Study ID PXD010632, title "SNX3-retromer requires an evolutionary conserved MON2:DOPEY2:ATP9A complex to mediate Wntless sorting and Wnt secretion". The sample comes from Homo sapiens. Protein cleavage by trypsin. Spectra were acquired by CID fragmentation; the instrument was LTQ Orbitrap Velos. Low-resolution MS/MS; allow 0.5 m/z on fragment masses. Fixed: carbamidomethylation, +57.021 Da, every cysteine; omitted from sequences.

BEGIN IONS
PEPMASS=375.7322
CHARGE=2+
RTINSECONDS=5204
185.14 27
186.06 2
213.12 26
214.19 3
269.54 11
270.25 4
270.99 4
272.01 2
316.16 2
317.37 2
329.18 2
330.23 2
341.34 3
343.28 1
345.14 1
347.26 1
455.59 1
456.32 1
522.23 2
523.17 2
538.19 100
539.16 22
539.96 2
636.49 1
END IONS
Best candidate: LVGAAASR(+6) - 0.40
Fragment ions: a2 = 185.14, b2 = 213.12, y6 2+ = 269.54, b3 = 270.25, b4 = 341.34, y6 = 538.19, y6 iso1 = 539.16